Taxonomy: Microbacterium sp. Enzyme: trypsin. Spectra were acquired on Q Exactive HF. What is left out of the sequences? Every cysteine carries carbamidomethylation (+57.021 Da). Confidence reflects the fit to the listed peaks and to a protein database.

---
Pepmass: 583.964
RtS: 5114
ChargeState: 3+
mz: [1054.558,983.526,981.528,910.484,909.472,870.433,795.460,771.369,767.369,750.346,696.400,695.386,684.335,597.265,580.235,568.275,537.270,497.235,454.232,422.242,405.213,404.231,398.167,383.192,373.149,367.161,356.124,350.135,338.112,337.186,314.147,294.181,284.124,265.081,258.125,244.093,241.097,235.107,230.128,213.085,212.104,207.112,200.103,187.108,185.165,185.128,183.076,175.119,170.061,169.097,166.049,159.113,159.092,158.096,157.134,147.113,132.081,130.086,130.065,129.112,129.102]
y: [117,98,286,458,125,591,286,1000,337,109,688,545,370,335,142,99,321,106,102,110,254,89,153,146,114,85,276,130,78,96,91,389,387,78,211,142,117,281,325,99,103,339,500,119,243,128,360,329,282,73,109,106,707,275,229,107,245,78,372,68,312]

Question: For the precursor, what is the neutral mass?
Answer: Neutral mass = 3 × (m/z − 1.00728) = 1748.870 Da.

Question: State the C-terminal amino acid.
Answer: K, lysine.

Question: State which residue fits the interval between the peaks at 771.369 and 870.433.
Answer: Difference 99.064, in line with valine (V) (residue mass 99.068).

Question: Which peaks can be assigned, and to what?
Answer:
| m/z | ion |
|---|---|
| 147.113 | y1 |
| 294.181 | y2 |
| 422.242 | y3 |
| 537.270 | y4 |
| 684.335 | y5 |
| 771.369 | y6 |
| 870.433 | y7 |
| 983.526 | y8 |
| 1054.558 | y9 |
| 200.103 | b2 |
| 314.147 | b3 |
| 597.265 | b6 |
| 767.369 | b8 |
| 129.102 | y1-H2O |
| 130.086 | y1-NH3 |
| 404.231 | y3-H2O |
| 405.213 | y3-NH3 |
| 183.076 | b2-NH3 |
| 580.235 | b6-NH3 |
| 750.346 | b8-NH3 |
| 284.124 | PDA internal |
| 350.135 | SFD internal |
| 383.192 | PDAV internal |
| 398.167 | NPDA internal |
| 454.232 | PDAVA internal |

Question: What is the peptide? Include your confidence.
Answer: AQNPDAVAIVSFDQFK
Match confidence: 99%

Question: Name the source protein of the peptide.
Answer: ABC transporter substrate-binding protein (PWF71_04510, A0AAJ5VCV5, Microbacterium maritypicum), residues 236 to 251; number of other genes with the same peptide: 1.